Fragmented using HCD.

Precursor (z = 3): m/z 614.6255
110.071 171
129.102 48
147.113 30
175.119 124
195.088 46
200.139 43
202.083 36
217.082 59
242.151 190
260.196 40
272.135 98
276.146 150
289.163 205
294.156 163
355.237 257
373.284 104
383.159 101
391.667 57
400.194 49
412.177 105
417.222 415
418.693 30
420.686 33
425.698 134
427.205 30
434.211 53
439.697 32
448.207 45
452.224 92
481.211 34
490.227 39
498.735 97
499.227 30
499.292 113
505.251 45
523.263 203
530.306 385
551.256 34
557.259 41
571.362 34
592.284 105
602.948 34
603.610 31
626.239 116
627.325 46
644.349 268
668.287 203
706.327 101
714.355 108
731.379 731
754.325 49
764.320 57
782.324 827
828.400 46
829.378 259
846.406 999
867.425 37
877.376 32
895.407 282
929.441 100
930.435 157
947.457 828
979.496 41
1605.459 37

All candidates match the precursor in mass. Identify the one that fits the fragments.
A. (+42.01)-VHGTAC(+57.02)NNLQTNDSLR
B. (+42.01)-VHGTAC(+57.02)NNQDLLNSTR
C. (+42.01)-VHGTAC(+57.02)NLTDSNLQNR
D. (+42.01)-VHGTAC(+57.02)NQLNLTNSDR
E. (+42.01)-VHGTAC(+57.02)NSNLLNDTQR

Candidate C. Compare the matched b and y ions: 4 for A, 4 for B, 14 for C, 4 for D and 4 for E.

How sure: 99%
Peak identities: 175.119 y1, 289.163 y2, 417.222 y3, 530.306 y4, 644.349 y5, 731.379 y6, 846.406 y7, 947.457 y8, 668.287 b6, 782.324 b7, 391.667 b7(2+), 895.407 b8, 448.207 b8(2+), 498.735 b9(2+), 272.135 y2-NH3, 400.194 y3-NH3, 627.325 y5-NH3, 714.355 y6-NH3, 828.400 y7-H2O, 829.378 y7-NH3, 929.441 y8-H2O, 930.435 y8-NH3, 764.320 b7-H2O, 383.159 b7-NH3(2+), 439.697 b8-NH3(2+), 490.227 b9-NH3(2+), 195.088 int(HG), 202.083 int(SN), 217.082 int(TD), 242.151 int(LQ), 110.071 immonium H